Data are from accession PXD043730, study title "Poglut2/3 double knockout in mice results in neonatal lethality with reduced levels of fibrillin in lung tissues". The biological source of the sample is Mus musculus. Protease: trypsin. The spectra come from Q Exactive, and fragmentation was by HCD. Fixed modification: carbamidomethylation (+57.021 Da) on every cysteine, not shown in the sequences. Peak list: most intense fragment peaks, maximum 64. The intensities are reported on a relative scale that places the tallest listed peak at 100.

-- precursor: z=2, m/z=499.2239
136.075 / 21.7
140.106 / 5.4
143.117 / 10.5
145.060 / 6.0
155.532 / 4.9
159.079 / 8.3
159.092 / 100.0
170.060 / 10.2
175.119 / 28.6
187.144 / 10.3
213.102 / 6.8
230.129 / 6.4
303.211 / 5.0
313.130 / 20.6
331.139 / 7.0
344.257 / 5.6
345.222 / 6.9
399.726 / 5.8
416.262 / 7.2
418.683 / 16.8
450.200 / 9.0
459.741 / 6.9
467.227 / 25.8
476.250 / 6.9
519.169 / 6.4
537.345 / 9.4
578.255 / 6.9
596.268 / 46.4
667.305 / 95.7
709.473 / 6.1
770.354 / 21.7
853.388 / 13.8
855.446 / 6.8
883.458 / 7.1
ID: GSWAEYER 99%
Theoretical neutral mass: 996.4301 Da | Precursor error: +3.1 ppm | Intensity explained: 71% | Source protein: A disintegrin and metalloproteinase with thrombospondin motifs 5 (Adamts5, Q9R001) | Location: 173-180 | Taxon: Mus musculus | Measured neutral mass: 996.433 Da | Residues whose order the peaks leave open: G1-S2, Y6-E7
Assigned peaks: imm Y at 136.075; b2 at 145.060; imm W at 159.092; y1 at 175.119; b3-18 at 313.130; b3 at 331.139; y6-17(2+) at 418.683; y3-17 at 450.200; y3 at 467.227; y4-18 at 578.255; y4 at 596.268; y5 at 667.305; y6 at 853.388